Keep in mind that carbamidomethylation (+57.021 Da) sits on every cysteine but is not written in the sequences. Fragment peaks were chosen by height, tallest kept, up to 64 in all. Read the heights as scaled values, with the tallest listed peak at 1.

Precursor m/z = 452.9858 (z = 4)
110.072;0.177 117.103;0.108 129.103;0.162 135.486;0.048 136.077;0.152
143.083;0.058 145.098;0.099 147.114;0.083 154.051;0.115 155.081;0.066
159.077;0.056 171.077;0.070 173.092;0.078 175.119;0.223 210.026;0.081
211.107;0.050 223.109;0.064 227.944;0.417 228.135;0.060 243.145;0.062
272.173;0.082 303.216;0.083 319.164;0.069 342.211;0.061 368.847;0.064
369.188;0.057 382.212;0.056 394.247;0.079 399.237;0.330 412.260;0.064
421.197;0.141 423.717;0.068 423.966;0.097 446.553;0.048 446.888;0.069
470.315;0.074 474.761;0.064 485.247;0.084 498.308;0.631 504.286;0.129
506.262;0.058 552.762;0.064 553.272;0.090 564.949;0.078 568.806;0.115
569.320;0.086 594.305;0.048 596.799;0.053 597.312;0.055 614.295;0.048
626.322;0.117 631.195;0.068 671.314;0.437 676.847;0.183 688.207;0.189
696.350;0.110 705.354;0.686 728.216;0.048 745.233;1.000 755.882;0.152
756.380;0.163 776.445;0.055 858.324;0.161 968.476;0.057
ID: VQATGTDEVRVFHGHR
Conf.: almost certain, 99%
Modifications: none; Mass error: +3.5 ppm; Bond coverage: 9 of 15; Neutral mass: 1807.914 Da; Order not fixed by the main ion series: V1-Q2, V9-F12, H13-H15
Fragment assignments: [(705.35, "y12 2+"), (175.12, "y1"), (676.85, "y11 2+"), (110.07, "imm H"), (756.38, "y13 2+ M+1"), (755.88, "y13 2+"), (504.29, "y8 2+"), (626.32, "y10 2+"), (568.81, "y9 2+"), (696.35, "y12-H2O 2+"), (228.14, "b2"), (506.26, "y4"), (382.21, "b4-H2O"), (211.11, "b2-NH3")]

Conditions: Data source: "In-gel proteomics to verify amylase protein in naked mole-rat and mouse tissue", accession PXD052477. Species in the dataset: Mus musculus and Heterocephalus glaber. Experimental condition: extract: in-gel tryptic digest. The proteins underwent trypsin digestion. Fragmentation: HCD; instrument: Orbitrap Exploris 480.